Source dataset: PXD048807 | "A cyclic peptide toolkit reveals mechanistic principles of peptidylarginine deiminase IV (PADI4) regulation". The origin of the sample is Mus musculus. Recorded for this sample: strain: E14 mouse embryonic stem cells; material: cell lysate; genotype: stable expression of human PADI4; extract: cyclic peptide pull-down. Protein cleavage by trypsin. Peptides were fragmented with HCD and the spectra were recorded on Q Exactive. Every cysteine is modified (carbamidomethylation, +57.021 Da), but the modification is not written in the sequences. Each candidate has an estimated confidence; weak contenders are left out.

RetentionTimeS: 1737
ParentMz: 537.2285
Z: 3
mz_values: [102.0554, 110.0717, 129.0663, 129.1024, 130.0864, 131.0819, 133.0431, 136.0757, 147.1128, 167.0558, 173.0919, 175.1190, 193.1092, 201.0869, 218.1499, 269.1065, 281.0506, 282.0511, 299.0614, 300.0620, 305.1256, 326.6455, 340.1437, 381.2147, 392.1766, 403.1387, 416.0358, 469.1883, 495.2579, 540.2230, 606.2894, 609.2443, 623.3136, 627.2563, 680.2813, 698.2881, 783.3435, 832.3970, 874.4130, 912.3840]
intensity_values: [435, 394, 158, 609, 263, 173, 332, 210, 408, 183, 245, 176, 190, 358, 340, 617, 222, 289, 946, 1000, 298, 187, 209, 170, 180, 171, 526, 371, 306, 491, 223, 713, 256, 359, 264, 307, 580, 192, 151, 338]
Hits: {"HMAEASAECQNYAK": 0.99}
Chemical formula: C65H100N20O24S2
Explained intensity: 68%
Bond coverage: 12 of 13
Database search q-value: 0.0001
Residues whose order the peaks leave open: H1-M2
Assignments: b6-H2O (609.2443), b2 (269.1065), y1-H2O (129.1024), y6 (783.3435), b5 (540.2230), immonium E (102.0554), y1 (147.1128), immonium H (110.0717), b4 (469.1883), b6 (627.2563), internal AE (201.0869), y2 (218.1499), y7 (912.3840), immonium C(cam) (133.0431), b7 (698.2881), y4 (495.2579), b6-H2O++ (305.1256), b7-H2O (680.2813), y1-NH3 (130.0864), y5 (623.3136), internal AE-CO (173.0919), y5-NH3 (606.2894), immonium Y (136.0757), b3 (340.1437), y6++ (392.1766), internal CQN (403.1387), y3 (381.2147)